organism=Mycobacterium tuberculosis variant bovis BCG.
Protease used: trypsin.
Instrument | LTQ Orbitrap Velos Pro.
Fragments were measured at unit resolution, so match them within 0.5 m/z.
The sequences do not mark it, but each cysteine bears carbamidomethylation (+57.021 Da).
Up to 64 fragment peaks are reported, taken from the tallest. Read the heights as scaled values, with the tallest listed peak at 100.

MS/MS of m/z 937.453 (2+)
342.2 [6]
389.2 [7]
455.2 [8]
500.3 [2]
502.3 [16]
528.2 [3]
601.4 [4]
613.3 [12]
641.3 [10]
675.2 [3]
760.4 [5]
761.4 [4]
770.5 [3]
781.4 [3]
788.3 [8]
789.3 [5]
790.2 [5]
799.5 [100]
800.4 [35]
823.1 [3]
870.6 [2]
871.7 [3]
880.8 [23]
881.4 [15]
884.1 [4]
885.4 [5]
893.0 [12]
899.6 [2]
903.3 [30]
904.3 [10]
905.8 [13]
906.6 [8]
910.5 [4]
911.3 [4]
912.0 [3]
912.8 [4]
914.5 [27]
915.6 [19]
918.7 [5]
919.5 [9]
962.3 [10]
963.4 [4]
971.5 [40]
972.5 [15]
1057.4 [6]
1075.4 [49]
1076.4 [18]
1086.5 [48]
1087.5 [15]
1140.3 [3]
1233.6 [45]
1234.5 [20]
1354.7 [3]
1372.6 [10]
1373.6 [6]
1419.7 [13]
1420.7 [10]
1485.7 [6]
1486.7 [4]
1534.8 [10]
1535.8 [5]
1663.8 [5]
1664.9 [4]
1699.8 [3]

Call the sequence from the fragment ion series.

In neutral form, the 2+ precursor at m/z 937.453 has a mass of 1872.891 Da.

y ladder (C-terminus first), start = water + proton (19.018):
y? 389.2: +370.2 = a gap that this step does not resolve
y? 502.3: +113.1 = L/I
y? 601.4: +99.1 = V
y? 799.5: +198.1 = a gap, perhaps P + T, or V + V
y? 914.5: +115.0 = D
y? 971.5: +57.0 = G
y? 1086.5: +115.0 = D
y? 1233.6: +147.1 = F
y? 1419.7: +186.1 = W
y? 1534.8: +115.1 = D
y? 1663.8: +129.0 = E
Delta (MH+ - last y): 210.1 = a gap, perhaps L/I + P

b series, N-terminal end first, starting from the mass of a proton (1.007):
b? 455.2: +454.2 = a gap that this step does not resolve
b? 641.3: +186.1 = W
b? 788.3: +147.0 = F
b? 903.3: +115.0 = D
b? 1075.4: +172.1 = a gap, perhaps A + T, or D + G
b? 1372.6: +297.2 = a gap, perhaps C(+57.02) + H
b? 1485.7: +113.1 = L/I
b? 1699.8: +214.1 = a gap, perhaps D + V, or L/I + T
MH+ - H2O - last b ion: 156.1 = R

Combined: [210.1 Da]EDWFDGD[198.1 Da]VL[214.1 Da]R. These steps give only the mass of each gap. Mass does not tell L from I, so L stands for either.

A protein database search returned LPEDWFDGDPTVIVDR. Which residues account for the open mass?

210.1 Da is LP, whose residues add up to 210.137.
198.1 Da is PT, whose residues add up to 198.100.
214.1 Da is VD, whose residues add up to 214.095.
The peptide's calculated mass is 1872.889 Da.

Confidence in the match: 0.99
Peak assignments: y7 = 799.5, b9 = 1075.4, y10 = 1086.5, y11 = 1233.6, y9 = 971.5, y7 isotope = 800.4, b7 = 903.3, y8 = 914.5, y15²⁺ = 880.8, y11 isotope = 1234.5, y8 isotope = 915.6, b9 isotope = 1076.4, y4 = 502.3, y9 isotope = 972.5, y10 isotope = 1087.5, y12 = 1419.7, a5 = 613.3, b12 = 1372.6, y12 isotope = 1420.7, y13 = 1534.8, b7 isotope = 904.3, b5 = 641.3, b4 = 455.2, b6 = 788.3, y3 = 389.2, b13 = 1485.7, b12 isotope = 1373.6, b9-H2O = 1057.4, y13 isotope = 1535.8, b7-H2O = 885.4, y14 = 1663.8, b6 isotope = 789.3, a6 = 760.4, b13 isotope = 1486.7, y5 = 601.4, y14 isotope = 1664.9, y7-H2O = 781.4, b6-H2O = 770.5, b12-H2O = 1354.7, b15 = 1699.8